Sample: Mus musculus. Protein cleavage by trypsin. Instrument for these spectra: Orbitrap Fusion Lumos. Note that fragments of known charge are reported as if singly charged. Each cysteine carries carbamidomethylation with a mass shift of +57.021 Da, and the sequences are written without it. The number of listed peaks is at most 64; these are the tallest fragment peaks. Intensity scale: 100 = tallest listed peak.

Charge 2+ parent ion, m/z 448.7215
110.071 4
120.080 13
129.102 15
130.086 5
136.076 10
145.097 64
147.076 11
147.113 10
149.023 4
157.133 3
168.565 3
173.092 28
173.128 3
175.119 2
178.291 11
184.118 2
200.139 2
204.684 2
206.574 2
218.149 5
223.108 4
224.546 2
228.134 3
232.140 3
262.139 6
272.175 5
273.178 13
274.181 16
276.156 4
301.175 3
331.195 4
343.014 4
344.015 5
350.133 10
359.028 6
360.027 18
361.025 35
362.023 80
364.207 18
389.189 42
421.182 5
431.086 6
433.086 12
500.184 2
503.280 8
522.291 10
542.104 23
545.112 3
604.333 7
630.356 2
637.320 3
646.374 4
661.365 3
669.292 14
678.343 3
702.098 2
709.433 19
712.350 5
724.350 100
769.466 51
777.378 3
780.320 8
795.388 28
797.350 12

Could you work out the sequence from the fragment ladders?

Precursor at m/z 448.7215 and 2+, hence neutral mass 895.428 Da.

With water plus a proton (19.018) as the starting point, the y ladder from the C-terminus reads:
y1 147.113: +128.095 = K
y2 262.139: +115.026 = a gap consistent with D
y4 522.291: +260.152 = tentatively F + L/I, order unknown
y5 637.320: +115.029 = D
y6 724.350: +87.030 = S
y7 795.388: +71.038 = A
Gap from the last y ion to MH+: 101.05 = T

These steps get as far as TASD(260.152 Da)(115.026 Da)K, leaving the gaps open.

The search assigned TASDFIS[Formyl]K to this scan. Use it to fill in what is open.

Gap 260.152 -> FI (260.152)
Gap 115.026 -> S[Formyl] (115.027)
The whole peptide comes to 895.429 Da, against 895.428 measured.

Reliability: 0.90
Marked peaks: y1 (147.113) | y2 (262.139) | y4 (522.291) | y5 (637.320) | y6 (724.350) | y7 (795.388) | b2 (173.092) | y1-H2O (129.102) | y1-NH3 (130.086) | y7-H2O (777.378) | y7-H2O^2 (389.189) | a2 (145.097) | int. SDF (350.133) | imm. F (120.080)